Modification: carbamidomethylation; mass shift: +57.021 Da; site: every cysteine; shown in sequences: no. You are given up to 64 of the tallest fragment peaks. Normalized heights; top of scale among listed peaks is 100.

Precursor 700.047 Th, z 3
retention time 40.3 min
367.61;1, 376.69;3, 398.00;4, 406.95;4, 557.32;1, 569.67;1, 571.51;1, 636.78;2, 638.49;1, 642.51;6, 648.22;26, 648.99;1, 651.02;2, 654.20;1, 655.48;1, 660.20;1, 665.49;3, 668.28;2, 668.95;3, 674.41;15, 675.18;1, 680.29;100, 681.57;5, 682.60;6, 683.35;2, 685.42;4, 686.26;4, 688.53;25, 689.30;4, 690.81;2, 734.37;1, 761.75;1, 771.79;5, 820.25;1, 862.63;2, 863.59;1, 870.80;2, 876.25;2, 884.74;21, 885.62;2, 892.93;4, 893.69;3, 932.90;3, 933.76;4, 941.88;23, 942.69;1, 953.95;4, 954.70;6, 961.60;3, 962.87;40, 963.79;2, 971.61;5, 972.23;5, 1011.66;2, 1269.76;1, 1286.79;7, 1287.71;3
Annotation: 962.87: b17++; 648.22: y17+++; 941.88: y7+; 884.74: b16++ or y15-H2O++; 1286.79: b12+; 971.61: y17++; 771.79: b14++; 961.60: b9+; 1287.71: b12+ isotope; 862.63: b8+; 942.69: y7+ isotope; 863.59: b8+ isotope
Candidates: {"RVGGSNYQVPVEVRPERR": "99%"}
Modified residues: none
Explained intensity: 35%
Bonds covered: 7 of 17
From protein: Small ribosomal subunit protein uS7 (rpsG, A6QEJ8)
Residues: 79-96
Stretches of unproven order: V2-Q8, P10-V11, V13-R14, P15-R17

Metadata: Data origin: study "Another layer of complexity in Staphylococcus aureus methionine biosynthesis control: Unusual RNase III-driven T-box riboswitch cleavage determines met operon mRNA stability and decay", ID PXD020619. The analysed material came from Staphylococcus aureus subsp. aureus str. Newman. Digestion protease: trypsin. Spectra were acquired by CID fragmentation. MS2 resolution: low (0.5 m/z tolerance).